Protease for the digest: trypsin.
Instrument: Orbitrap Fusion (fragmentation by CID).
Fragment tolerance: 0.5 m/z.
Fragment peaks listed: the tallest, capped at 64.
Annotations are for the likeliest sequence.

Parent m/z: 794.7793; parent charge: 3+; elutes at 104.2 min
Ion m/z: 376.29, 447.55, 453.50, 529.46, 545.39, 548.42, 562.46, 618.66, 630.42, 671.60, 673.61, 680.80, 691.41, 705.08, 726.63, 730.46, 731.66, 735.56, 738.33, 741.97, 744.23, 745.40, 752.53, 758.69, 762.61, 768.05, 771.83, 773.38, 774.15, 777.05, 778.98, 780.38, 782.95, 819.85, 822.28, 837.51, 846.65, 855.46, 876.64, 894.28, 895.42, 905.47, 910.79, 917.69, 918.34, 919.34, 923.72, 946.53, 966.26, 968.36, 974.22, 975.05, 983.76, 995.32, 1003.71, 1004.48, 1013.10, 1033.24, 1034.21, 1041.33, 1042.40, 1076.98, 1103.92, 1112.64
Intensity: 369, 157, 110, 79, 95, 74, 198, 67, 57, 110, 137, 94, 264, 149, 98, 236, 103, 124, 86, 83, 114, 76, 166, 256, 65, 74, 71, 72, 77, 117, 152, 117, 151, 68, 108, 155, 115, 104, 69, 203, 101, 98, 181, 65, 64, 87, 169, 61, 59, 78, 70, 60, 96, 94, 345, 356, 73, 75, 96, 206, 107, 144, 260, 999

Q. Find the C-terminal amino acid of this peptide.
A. Lysine, symbol K.

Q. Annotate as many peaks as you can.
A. y1 376.29 | y3 548.42 | y4 905.47 | y4++ 453.50 | y8++ 705.08 | y10++ 819.85 | y11++ 855.46 | b3 545.39 | b5 744.23 | b12++ 918.34 | b14++ 1004.48 | b11-H2O++ 730.46

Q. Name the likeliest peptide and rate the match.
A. [+229.1629]-SVEQATENFLEK[+229.1629]GDK[+229.1629]
Certainty: very high, 99%

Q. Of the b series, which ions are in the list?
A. b3, b5, b12 and b14.

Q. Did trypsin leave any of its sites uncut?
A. Missed cleavage count: 1; located after K12.